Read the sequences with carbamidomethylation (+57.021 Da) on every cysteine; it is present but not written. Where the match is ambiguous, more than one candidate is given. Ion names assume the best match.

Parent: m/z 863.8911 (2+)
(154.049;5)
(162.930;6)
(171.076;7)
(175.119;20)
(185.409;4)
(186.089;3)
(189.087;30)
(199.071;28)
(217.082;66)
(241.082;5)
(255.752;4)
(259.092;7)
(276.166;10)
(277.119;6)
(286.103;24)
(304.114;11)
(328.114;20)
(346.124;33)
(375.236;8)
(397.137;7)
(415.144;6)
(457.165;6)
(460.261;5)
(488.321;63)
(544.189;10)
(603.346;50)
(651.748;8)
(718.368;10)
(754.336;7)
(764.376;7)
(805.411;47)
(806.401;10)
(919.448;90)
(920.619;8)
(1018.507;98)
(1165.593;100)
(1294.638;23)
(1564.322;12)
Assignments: 175.119 y1 +R | 276.166 y2 +T | 375.236 y3 +V | 488.321 y4 +I | 603.346 y5 +D | 718.368 y6 +D | 805.411 y7 +S | 919.448 y8 +N | 1018.507 y9 +V | 1165.593 y10 +F | 1294.638 y11 +E | 217.082 b2 +SE | 304.114 b3 +S | 199.071 b2-H2O | 286.103 b3-H2O | 415.144 b4-H2O | 544.189 b5-H2O | 189.087 a2 | 241.082 int(EE-H2O) | 259.092 int(EE) | 277.119 int(EF) | 328.114 int(ESE-H2O) | 346.124 int(ESE)
Peptide call: SESEEFVNSDDIVTR, 99%
Chemical formula: C71H111N19O31
Intensity explained: 89%
Bonds covered: 13 of 14
Measured neutral mass: 1725.768 Da
Residues the ladder does not order: S1-E2

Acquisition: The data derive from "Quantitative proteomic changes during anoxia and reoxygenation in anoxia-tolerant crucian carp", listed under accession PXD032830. Sample details: organism: Carassius carassius. Digestion was done with trypsin. Run on Q Exactive.